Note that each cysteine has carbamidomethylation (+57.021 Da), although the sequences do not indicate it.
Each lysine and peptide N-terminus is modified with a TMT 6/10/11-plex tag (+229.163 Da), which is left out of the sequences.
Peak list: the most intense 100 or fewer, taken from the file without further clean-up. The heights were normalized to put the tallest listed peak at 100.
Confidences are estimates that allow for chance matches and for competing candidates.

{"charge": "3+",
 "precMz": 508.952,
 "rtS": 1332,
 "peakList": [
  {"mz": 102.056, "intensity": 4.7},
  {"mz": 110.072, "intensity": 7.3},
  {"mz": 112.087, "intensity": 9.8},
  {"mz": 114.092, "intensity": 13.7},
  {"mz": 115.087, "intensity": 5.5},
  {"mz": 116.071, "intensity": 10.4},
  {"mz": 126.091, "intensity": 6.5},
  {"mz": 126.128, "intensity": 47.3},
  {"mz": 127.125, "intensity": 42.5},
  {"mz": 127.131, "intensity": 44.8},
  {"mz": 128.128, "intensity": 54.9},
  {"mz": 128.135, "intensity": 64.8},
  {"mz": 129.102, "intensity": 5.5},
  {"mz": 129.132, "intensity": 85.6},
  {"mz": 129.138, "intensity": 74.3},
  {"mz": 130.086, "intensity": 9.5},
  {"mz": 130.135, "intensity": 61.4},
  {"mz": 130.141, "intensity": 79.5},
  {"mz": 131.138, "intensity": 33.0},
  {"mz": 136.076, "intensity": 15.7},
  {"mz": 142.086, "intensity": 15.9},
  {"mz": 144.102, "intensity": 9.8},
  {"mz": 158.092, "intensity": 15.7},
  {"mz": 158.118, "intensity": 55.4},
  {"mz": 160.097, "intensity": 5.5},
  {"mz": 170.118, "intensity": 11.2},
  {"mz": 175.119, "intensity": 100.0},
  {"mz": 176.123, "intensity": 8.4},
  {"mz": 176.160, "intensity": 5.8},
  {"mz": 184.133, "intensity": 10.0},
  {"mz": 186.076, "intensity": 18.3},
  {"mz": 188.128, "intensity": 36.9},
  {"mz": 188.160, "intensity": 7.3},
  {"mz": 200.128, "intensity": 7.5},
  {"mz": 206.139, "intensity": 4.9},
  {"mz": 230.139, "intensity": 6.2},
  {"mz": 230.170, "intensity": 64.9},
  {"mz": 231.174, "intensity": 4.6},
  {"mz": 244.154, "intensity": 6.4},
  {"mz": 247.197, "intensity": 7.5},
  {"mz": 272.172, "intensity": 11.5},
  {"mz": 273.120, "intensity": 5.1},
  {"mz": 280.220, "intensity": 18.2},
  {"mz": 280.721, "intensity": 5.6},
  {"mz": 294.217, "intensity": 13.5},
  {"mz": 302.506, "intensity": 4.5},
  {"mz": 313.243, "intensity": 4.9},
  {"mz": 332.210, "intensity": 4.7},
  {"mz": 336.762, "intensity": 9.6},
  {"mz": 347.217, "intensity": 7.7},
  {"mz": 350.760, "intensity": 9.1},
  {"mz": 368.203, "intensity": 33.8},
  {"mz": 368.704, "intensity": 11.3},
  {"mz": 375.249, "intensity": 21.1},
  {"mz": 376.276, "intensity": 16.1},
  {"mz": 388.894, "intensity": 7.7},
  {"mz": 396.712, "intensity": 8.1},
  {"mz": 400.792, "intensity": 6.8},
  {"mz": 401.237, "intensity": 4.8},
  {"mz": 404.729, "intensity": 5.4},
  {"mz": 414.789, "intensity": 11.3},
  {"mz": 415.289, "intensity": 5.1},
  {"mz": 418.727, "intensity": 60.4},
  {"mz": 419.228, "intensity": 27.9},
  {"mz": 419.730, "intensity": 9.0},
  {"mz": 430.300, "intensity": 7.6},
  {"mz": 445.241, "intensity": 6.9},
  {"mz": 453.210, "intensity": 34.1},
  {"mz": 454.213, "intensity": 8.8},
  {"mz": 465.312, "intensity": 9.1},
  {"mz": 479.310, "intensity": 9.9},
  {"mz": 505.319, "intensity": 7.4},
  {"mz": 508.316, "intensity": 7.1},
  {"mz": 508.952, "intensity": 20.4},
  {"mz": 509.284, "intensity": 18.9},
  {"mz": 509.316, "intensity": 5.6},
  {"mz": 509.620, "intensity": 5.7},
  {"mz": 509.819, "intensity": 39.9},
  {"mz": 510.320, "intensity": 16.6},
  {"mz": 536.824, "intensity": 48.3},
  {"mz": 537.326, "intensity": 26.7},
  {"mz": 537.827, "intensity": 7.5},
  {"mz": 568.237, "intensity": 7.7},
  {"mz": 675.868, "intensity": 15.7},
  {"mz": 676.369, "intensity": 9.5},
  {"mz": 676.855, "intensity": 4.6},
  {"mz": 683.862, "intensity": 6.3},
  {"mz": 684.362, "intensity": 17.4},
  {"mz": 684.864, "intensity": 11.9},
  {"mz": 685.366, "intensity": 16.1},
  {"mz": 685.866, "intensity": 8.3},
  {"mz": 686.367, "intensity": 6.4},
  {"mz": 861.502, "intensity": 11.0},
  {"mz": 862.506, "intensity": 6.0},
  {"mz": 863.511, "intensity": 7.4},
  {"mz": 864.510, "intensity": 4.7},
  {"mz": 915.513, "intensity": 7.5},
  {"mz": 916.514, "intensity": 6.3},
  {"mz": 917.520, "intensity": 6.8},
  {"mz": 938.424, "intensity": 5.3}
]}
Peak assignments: {"175.119": "y1", "129.132": "reporter", "130.141": "reporter", "129.138": "reporter", "230.170": "intact tag", "128.135": "reporter", "130.135": "reporter", "128.128": "reporter", "536.824": "b5++", "126.128": "reporter", "127.131": "reporter", "127.125": "reporter", "453.210": "y3", "131.138": "reporter", "537.326": "b5++ isotope", "508.952": "p+++", "509.284": "p+++ isotope", "136.076": "immonium Y", "675.868": "b7++", "158.092": "y1-NH3", "294.217": "b1++", "414.789": "b3++", "479.310": "b4++", "112.087": "immonium R-NH3", "676.369": "b7++ isotope", "350.760": "b2++", "454.213": "y3 isotope", "176.123": "y1 isotope", "568.237": "y4", "537.827": "b5++ 2nd isotope", "509.620": "p+++ 2nd isotope", "938.424": "y7", "415.289": "b3++ isotope", "273.120": "y2-NH3", "102.056": "immonium E", "231.174": "intact tag isotope"}
Putative IDs:
  KLQEDYDR: 99%
Molecular formula: C61[13C]8H111N15[15N]2O21 | Monoisotopic mass: 1523.8350 Da | Intensity explained: 58% | Cleavages seen: 6 of 7 | Measured neutral mass: 1523.834 Da | Order not shown by the fragments: Y6-D7

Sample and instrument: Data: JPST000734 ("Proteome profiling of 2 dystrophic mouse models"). Source organism: Mus musculus. The sample: strain: C57BL/6 background; material: tibialis anterior muscle; health: mixed: healthy and Duchenne muscular dystrophy models; multiplexed genotypes: wild type, mdx, mdx52 (3 mice each); fraction: IEF fraction 59. Digested with trypsin. Acquisition: HCD on Q Exactive.